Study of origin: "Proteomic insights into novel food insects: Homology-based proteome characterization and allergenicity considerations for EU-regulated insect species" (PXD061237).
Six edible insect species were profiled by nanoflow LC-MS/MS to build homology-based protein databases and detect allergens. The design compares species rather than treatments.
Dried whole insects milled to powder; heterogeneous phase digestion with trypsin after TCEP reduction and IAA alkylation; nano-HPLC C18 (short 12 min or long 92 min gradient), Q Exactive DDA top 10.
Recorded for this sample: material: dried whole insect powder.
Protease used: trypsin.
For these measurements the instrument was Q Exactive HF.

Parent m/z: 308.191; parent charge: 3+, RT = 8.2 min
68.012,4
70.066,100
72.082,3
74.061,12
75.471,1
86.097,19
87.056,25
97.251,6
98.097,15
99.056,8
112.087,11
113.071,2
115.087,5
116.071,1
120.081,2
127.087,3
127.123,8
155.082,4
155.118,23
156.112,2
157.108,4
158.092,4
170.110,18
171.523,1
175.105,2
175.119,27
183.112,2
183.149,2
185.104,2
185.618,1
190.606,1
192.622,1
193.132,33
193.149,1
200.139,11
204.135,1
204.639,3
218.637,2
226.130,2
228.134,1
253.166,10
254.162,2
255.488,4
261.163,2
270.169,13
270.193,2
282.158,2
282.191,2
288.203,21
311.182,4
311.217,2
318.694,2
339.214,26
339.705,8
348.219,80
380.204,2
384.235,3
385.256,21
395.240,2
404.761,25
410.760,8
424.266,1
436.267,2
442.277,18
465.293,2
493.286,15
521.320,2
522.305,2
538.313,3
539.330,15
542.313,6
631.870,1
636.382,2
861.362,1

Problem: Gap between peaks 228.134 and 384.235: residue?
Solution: Subtraction gives 156.101, which matches the residue mass of arginine (R) (156.101).

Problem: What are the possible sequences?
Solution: NLRPPGIR (confidence 95%)

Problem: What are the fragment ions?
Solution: 175.119 = y1; 288.203 = y2; 442.277 = y4; 539.330 = y5; 270.169 = y5++; 348.219 = y6++; 404.761 = y7++; 228.134 = b2; 384.235 = b3; 192.622 = b3++; 157.108 = y1-H2O; 158.092 = y1-NH3; 270.193 = y2-H2O; 424.266 = y4-H2O; 522.305 = y5-NH3; 339.705 = y6-NH3++; 87.056 = a1; 200.139 = a2; 127.087 = internal-PG-CO; 155.082 = internal-PG; 254.162 = internal-RP; 70.066 = immonium P; 86.097 = immonium L/I; 112.087 = immonium R-NH3

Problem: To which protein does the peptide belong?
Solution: Transcriptional repressor scratch 1 (GEV33_010138, A0A8J6HDZ2, Tenebrio molitor), residues 559 to 566.